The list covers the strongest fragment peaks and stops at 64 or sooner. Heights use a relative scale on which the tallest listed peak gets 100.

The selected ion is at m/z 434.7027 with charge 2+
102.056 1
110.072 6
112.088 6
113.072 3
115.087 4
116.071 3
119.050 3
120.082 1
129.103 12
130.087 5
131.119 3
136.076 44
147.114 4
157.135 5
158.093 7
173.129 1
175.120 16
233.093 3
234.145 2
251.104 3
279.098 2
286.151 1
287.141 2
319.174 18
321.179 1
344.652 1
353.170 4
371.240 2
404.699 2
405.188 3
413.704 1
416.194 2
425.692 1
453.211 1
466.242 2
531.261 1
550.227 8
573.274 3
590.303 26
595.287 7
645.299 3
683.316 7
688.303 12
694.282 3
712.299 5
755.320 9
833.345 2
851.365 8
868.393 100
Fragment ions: 175.120 y_1 +R, 319.174 y_3 +SG, 590.303 y_5 +RD, 353.170 y_6++ +D, 279.098 b_2 +YD, 550.227 b_4 +RD, 694.282 b_6 +SG, 158.093 y_1-NH3, 416.194 y_4-H2O, 573.274 y_5-NH3, 287.141 y_5-NH3++, 688.303 y_6-NH3, 344.652 y_6-NH3++, 251.104 a_2, 425.692 precursor-H2O++, 868.393 precursor, 112.088 Imm-R-NH3, 136.076 Imm-Y
Peptide: YDRDSGR
P(correct): 0.90
Modified residues: none
Mass error: +8.5 ppm
Observed mass: 867.391 Da
Cleavage: one end was not made by the enzyme
Order not fixed by the main ion series: R3-D4, S5-G6

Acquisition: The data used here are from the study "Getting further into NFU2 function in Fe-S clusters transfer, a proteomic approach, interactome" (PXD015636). Source species: Arabidopsis thaliana. Sample conditions: material: aerial tissues of seedlings; time: 2 weeks old; extract: anti-GFP co-immunoprecipitation after formaldehyde crosslinking. enzyme=trypsin. Measurements were performed with Q Exactive as the instrument. Fragments with a clear isotope pattern were recalculated as singly charged ions.